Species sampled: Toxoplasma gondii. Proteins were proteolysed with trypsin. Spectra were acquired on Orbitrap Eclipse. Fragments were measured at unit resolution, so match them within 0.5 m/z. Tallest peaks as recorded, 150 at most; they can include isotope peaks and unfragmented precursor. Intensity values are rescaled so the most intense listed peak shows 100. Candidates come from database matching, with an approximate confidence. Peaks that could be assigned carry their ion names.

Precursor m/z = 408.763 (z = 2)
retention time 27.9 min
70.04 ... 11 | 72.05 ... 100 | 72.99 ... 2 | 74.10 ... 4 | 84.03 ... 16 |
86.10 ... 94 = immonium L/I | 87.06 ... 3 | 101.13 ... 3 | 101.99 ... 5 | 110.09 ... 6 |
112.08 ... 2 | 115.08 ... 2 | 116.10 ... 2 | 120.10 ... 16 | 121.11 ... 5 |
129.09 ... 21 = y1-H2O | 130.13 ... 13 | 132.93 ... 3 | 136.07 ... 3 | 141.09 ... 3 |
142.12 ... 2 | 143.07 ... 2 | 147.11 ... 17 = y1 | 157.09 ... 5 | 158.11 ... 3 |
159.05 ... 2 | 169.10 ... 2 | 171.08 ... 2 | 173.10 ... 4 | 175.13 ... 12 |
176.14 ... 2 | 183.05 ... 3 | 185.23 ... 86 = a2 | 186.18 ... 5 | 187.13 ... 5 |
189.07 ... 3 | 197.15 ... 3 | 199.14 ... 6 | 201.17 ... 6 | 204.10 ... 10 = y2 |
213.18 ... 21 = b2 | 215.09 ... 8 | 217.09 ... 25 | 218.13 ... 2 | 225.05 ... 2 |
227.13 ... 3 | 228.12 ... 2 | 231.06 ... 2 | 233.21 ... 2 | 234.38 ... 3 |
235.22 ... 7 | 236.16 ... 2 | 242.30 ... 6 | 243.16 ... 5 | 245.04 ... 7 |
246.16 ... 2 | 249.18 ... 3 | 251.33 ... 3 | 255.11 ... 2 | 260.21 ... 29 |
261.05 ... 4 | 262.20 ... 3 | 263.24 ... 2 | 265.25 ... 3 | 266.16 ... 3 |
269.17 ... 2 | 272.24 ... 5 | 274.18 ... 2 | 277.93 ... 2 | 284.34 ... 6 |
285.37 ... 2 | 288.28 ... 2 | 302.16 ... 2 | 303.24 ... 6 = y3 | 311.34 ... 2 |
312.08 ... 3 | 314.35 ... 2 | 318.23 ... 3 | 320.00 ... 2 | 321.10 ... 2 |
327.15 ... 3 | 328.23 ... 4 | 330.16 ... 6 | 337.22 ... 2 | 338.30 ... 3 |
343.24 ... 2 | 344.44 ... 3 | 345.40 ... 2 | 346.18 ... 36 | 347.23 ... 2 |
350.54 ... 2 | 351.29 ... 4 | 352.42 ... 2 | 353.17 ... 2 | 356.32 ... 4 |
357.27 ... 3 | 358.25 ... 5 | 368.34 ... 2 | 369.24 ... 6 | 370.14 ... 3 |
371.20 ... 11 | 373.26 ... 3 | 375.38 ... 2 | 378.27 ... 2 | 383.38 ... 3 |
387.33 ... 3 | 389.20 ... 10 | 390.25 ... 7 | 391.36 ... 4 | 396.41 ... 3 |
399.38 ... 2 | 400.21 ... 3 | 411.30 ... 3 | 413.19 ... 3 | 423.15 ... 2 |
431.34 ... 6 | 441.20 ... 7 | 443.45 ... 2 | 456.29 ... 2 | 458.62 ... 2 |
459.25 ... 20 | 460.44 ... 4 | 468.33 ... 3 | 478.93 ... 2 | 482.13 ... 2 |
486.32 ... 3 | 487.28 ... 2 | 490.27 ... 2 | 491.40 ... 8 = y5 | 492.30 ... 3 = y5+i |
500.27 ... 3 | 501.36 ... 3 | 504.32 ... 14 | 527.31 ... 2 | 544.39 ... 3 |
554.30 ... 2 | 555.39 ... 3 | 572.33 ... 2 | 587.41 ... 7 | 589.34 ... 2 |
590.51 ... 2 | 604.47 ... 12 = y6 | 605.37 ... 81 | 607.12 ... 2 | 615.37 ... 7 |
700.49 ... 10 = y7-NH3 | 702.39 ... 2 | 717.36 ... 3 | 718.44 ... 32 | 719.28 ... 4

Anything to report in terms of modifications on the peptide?
No, none.

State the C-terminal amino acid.
Lysine (K)

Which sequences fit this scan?
VLLTSVGK [0.99]

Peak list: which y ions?
y1, y2, y3, y5 and y6.

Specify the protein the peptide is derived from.
Transcription elongation factor SPT6 (SPT6, S8ESH5), residues 2380 to 2387.

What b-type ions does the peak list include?
b2.